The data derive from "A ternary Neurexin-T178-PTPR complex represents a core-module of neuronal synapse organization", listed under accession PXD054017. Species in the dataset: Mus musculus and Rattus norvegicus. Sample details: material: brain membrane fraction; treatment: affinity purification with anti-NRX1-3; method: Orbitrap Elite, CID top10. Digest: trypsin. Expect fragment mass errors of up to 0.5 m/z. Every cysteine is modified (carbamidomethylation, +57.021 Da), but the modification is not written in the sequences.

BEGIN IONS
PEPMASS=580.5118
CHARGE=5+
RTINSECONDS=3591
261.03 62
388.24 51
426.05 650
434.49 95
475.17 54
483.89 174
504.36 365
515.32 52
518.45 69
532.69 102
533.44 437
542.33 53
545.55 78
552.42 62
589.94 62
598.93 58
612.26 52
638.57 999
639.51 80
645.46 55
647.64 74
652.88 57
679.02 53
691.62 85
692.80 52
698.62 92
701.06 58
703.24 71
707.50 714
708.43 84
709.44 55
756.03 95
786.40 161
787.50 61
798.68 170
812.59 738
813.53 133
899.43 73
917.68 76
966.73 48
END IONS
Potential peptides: {"GLHVVEFREECGPLPIVVASPHGALSK": "99%"}
Modified residues: only the fixed ones
Precursor error: +0.1 ppm
Matched intensity: 73%
Bonds covered: 11 of 26
Stretches of unproven order: G1-V5, E6-E10, P15-I16, A19-P21, G23-K27
Annotated peaks: 475.17: y5 | 612.26: y6 | 434.49: y9 2+ | 966.73: y10 | 483.89: y10 2+ | 533.44: y11 2+ | 638.57: y13 2+ | 426.05: y13 3+ | 798.68: y22 3+ | 598.93: b10 2+ | 679.02: b11 2+ | 707.50: b12 2+ | 756.03: b13 2+ | 504.36: b13 3+ | 812.59: b14 2+ | 917.68: b16 2+